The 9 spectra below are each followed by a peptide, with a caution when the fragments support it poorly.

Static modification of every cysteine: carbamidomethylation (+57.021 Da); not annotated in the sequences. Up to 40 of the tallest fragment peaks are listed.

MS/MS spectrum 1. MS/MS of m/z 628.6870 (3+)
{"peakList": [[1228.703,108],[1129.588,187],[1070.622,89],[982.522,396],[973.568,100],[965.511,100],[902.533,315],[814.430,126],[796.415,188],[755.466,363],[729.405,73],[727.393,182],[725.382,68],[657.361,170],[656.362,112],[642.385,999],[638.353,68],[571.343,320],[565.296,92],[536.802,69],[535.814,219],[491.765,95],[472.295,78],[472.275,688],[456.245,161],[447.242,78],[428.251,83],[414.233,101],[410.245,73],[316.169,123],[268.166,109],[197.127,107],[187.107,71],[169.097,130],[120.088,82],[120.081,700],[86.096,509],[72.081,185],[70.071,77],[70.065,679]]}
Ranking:
- VSVQLEASPAFLAVPVEK | 0.99
Share of listed intensity explained: 84%
From protein: Alpha-2-macroglobulin (A2M, P01023)
Position in protein: 824-841
Interpreted peaks: 472.275 (y4); 571.343 (y5); 642.385 (y6); 755.466 (y7); 902.533 (y8); 973.568 (y9); 1070.622 (y10); 535.814 (y10++); 1228.703 (y12); 187.107 (b2); 414.233 (b4); 656.362 (b6); 727.393 (b7); 814.430 (b8); 982.522 (b10); 1129.588 (b11); 169.097 (b2-H2O); 268.166 (b3-H2O); 638.353 (b6-H2O); 796.415 (b8-H2O); 197.127 (internal-VP); 428.251 (internal-SVQL); 70.065 (imm. P); 72.081 (imm. V); 86.096 (imm. L/I); 120.081 (imm. F)

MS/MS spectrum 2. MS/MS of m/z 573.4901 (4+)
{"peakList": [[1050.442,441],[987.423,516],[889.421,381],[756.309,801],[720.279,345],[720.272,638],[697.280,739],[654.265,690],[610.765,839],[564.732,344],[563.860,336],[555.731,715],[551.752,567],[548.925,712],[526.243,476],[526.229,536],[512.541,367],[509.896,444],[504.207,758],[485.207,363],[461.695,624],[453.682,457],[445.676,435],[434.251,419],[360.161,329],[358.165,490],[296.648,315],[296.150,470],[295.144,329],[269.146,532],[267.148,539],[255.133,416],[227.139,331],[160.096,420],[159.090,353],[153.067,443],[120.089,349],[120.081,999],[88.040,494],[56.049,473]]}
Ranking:
- FFTSHNGMQFSTWDNDNDK | 0.90
Share of listed intensity explained: 26%
From protein: Fibrinogen gamma chain (FGG, P02679)
Position in protein: 329-347
Interpreted peaks: 720.279 (y6); 453.682 (y7++); 504.207 (y8++); 295.144 (b2); 461.695 (b8++); 1050.442 (b9); 267.148 (a2); 88.040 (imm. D); 120.081 (imm. F); 159.090 (imm. W)

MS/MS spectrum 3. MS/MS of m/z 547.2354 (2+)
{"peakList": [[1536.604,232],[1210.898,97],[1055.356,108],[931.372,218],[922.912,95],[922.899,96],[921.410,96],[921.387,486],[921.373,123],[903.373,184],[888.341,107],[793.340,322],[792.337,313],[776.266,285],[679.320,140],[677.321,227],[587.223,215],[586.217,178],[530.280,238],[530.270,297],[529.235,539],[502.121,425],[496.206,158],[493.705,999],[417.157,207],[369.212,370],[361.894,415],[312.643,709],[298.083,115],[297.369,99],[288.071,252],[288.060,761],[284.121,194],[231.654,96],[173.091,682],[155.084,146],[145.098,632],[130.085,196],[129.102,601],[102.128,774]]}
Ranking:
- ATEDEGSEQK | 0.90
Share of listed intensity explained: 31%
From protein: Antithrombin-III (SERPINC1, P01008)
Position in protein: 62-71
Interpreted peaks: 677.321 (y6); 792.337 (y7); 921.373 (y8); 173.091 (b2); 417.157 (b4); 129.102 (y1-H2O); 130.085 (y1-NH3); 903.373 (y8-H2O); 155.084 (b2-H2O); 284.121 (b3-H2O); 145.098 (a2); 793.340 (y7 isotope)

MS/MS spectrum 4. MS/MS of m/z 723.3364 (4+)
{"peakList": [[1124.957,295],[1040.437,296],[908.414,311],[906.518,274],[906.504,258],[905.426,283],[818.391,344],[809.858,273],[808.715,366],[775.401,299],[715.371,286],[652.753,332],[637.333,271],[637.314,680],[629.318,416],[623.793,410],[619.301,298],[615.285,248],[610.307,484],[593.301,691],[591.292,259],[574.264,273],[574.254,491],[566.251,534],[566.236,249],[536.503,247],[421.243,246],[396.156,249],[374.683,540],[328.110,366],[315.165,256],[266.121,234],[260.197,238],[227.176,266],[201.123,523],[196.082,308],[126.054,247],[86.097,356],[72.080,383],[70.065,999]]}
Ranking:
- EESSSGSSHAVMDISLPTGISANEEDLK | 0.60
Interpreted peaks: 260.197 (y2); 818.391 (y7); 905.426 (y8); 637.314 (y12++); 652.753 (b13++); 908.414 (b18++); 328.110 (b3-H2O); 1040.437 (b11-H2O); 70.065 (imm. P); 72.080 (imm. V); 86.097 (imm. L/I)

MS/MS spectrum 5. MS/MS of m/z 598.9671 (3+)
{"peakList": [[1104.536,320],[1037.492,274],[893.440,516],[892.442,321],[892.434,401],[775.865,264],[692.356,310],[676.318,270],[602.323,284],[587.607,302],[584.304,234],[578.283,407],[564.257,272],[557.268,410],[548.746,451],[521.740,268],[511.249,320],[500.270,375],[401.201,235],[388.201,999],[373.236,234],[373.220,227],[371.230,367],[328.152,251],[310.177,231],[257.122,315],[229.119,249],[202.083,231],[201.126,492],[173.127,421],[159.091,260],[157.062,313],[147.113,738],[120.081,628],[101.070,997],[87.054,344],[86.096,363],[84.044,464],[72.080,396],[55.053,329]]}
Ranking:
- VEGLTFQQNSLNWMK | 0.90
Share of listed intensity explained: 44%
From protein: Angiotensinogen (AGT, P01019)
Position in protein: 347-361
Interpreted peaks: 147.113 (y1); 578.283 (y4); 892.434 (y7); 229.119 (b2); 500.270 (b5); 1104.536 (b10); 201.126 (a2); 401.201 (internal-EGLT); 72.080 (imm. V); 84.044 (imm. E-H2O); 86.096 (imm. L/I); 87.054 (imm. N); 101.070 (imm. Q); 120.081 (imm. F); 159.091 (imm. W)

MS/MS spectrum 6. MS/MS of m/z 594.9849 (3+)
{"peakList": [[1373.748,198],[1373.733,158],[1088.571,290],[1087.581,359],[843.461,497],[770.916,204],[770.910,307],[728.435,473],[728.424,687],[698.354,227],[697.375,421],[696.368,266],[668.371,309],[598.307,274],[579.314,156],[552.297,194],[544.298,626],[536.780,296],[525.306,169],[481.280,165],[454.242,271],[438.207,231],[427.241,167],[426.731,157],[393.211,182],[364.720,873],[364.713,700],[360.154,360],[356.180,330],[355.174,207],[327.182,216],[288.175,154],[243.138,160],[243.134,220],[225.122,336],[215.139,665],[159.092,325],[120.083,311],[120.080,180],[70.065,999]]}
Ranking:
- EIPAWVPFDPAAQITK | 0.90
Share of listed intensity explained: 51%
From protein: Zinc-alpha-2-glycoprotein (AZGP1, P25311)
Position in protein: 150-165
Interpreted peaks: 728.435 (y7); 364.720 (y7++); 843.461 (y8); 1087.581 (y10); 544.298 (y10++); 770.910 (y14++); 243.134 (b2); 696.368 (b6); 225.122 (b2-H2O); 393.211 (b4-H2O); 215.139 (a2); 360.154 (internal-PFD); 481.280 (internal-PAAQI); 70.065 (imm. P); 120.080 (imm. F); 159.092 (imm. W)

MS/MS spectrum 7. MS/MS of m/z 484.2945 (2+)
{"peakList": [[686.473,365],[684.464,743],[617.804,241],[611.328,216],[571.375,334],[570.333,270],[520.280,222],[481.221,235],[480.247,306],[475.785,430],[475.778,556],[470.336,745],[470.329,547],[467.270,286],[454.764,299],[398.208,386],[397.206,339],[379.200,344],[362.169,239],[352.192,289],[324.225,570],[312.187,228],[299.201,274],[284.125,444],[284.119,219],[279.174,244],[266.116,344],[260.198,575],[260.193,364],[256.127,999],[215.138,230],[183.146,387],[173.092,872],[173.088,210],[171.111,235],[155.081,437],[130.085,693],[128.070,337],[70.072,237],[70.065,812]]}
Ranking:
- HRGFPLIK | 0.35
Interpreted peaks: 260.198 (y2); 470.336 (y4); 130.085 (y1-NH3); 480.247 (b4-H2O); 475.785 (prec-NH3++); 70.065 (imm. P)

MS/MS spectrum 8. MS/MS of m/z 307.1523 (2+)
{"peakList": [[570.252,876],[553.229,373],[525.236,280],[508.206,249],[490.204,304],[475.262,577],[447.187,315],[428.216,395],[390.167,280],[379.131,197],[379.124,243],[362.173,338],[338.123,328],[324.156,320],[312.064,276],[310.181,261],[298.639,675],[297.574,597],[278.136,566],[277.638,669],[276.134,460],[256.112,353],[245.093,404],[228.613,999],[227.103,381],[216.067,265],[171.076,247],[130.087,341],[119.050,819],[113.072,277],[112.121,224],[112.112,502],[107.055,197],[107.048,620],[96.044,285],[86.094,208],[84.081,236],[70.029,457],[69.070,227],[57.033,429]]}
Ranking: unknown

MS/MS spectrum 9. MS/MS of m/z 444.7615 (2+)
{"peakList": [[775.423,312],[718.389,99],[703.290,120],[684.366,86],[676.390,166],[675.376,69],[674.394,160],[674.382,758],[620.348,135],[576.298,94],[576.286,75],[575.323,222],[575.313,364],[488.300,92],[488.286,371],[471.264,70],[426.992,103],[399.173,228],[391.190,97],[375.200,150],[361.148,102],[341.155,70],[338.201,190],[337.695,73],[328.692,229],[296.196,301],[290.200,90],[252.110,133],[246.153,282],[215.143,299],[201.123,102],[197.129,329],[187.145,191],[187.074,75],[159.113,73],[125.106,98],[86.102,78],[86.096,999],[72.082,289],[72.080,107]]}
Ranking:
- LTVSIEAR | 0.95
Share of listed intensity explained: 63%
From protein: Carboxypeptidase N subunit 2 (CPN2, P22792)
Position in protein: 534-541
Interpreted peaks: 246.153 (y2); 375.200 (y3); 488.286 (y4); 575.313 (y5); 674.382 (y6); 337.695 (y6++); 775.423 (y7); 215.143 (b2); 471.264 (y4-NH3); 328.692 (y6-H2O++); 197.129 (b2-H2O); 296.196 (b3-H2O); 187.145 (a2); 201.123 (internal-TV); 72.080 (imm. V); 86.096 (imm. L/I)

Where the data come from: The analysed material came from Homo sapiens. Serum from liver transplant recipients with normal or impaired kidney function after transplantation, plus one patient whose kidney function recovered, was profiled by untargeted metabolomics and proteomics at 2 and 5 weeks post-transplant. The runs deposited here are repeated iterative MS/MS acquisitions of a pooled, albumin and immunoglobulin depleted serum digest used for peptide identification. Protease for the digest: trypsin. Ions fragmented via CID.